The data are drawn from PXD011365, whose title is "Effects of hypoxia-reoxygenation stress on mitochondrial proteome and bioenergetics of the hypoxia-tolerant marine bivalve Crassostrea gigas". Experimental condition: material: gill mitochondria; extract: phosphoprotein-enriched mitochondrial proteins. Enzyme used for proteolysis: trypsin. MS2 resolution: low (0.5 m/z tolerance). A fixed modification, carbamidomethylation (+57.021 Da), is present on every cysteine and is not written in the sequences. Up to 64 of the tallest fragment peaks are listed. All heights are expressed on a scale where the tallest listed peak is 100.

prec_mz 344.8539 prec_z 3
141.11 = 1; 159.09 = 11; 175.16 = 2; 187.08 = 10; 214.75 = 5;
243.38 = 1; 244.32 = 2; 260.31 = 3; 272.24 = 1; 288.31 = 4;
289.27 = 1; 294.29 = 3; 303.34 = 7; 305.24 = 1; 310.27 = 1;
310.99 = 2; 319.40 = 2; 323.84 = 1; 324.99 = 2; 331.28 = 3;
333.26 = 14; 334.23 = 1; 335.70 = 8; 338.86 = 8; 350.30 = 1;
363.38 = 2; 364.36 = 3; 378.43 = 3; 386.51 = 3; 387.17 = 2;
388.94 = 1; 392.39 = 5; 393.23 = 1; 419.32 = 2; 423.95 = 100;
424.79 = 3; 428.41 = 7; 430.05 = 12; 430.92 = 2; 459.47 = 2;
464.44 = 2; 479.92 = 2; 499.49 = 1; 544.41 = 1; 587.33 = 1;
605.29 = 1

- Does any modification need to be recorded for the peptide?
  None to report.

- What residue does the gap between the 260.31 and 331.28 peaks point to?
  Delta = 70.97; match: alanine (A) (residue mass 71.04).

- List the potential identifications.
  DAFRDPALK, probability 99%

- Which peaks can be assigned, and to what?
  159.09 (a2); 187.08 (b2); 214.75 (y4^2+); 260.31 (y2); 303.34 (b5^2+); 331.28 (y3); 387.17 (b7^2+); 423.95 (y7^2+); 428.41 (y4); 459.47 (y8^2+)

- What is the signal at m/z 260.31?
  Ion y2 is the peak at m/z 260.31: the last 2 residues (LK), charge 1+.

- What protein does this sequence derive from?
  60S ribosomal protein L27 (A0A8W8M7W6), residues 99 to 107; the same sequence is also encoded elsewhere (other genes: 5).